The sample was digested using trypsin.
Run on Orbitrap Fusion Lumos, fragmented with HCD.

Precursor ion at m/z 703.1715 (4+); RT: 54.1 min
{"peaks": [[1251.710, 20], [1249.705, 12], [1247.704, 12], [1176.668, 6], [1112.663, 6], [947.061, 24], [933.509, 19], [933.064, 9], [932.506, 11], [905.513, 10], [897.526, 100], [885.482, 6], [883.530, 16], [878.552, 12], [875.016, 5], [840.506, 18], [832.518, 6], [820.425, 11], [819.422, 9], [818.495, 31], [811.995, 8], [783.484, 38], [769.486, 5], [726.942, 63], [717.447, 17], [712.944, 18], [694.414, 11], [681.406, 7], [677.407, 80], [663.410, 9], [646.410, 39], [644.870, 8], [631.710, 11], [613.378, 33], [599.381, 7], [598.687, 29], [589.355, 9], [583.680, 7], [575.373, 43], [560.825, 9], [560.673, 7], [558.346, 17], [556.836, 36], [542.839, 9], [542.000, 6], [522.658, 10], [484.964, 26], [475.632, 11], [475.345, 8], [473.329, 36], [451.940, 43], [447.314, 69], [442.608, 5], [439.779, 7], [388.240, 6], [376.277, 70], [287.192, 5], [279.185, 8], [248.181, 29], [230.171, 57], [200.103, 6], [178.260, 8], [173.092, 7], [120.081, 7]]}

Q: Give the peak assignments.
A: 897.53 -> b12(2+), 677.41 -> b7(2+), 376.28 -> y1, 447.31 -> y2, 726.94 -> b8(2+), 230.17 -> tag ion, 575.37 -> y3, 451.94 -> b7(3+), 646.41 -> y4, 783.48 -> b9(2+), 556.84 -> b5(2+), 613.38 -> b6(2+), 818.50 -> y6, 598.69 -> b12(3+), 484.96 -> b8(3+), 947.06 -> b13(2+), 840.51 -> b11(2+), 717.45 -> y5, 558.35 -> y3-NH3, 878.55 -> b3, 631.71 -> b13(3+), 522.66 -> b9(3+), 812.00 -> b10(2+), 173.09 -> internal-TA, 560.67 -> b11(3+), 439.78 -> b3(2+), 1112.66 -> b5, 200.10 -> internal-AQ

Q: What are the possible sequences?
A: (+229.16)-QK(+229.16)YPHLQVIGGNVVTAAQAK(+229.16)
Chance of being right: 0.99

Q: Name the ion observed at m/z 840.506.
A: m/z 840.506 is assigned as b11(2+), that is, the first 11 residues (QKYPHLQVIGG), charge 2+.

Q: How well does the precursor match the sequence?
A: The deviation from the calculated m/z of 703.1718 is -0.5 ppm.

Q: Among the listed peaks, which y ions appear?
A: y1, y2, y3, y4, y5 and y6.